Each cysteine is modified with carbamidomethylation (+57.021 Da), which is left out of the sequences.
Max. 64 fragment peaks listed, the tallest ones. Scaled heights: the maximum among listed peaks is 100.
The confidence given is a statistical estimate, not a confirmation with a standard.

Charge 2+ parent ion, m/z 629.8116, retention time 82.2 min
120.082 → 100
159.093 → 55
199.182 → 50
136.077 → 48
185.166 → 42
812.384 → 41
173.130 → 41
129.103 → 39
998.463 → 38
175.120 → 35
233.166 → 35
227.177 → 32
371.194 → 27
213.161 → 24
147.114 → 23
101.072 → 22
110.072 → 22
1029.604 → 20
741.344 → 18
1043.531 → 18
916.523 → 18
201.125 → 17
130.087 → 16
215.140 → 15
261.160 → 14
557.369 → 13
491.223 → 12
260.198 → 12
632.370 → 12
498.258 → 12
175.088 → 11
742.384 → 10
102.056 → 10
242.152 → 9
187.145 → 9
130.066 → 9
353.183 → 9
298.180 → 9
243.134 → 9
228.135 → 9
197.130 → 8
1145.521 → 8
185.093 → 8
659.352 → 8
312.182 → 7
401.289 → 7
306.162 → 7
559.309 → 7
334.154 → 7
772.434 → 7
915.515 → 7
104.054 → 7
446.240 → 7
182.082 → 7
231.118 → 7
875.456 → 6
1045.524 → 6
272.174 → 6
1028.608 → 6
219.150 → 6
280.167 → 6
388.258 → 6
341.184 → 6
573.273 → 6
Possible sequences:
1. IFWANEWHR (99%)
Precursor error: +3.4 ppm | Matched intensity: 37% | Bond coverage: 7 of 8 | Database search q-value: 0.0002 | From protein: Large ribosomal subunit protein mL67 (MHR1, Q5A2A2)
What each peak is: 102.056 immonium E, 110.072 immonium H, 120.082 immonium F, 159.093 immonium W, 175.120 y1, 233.166 a2, 261.160 b2, 312.182 y2, 491.223 y7-NH3(2+), 498.258 y3, 573.273 y8(2+), 741.344 y5, 812.384 y6, 998.463 y7, 1145.521 y8

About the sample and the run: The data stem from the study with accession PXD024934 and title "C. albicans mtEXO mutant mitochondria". The sample originates from Candida albicans. Sample details: material: isolated mitochondria; extract: FASP trypsin digest. The peptides result from digestion with trypsin. The measurements used LTQ Orbitrap Elite as the mass spectrometer and HCD for fragmentation.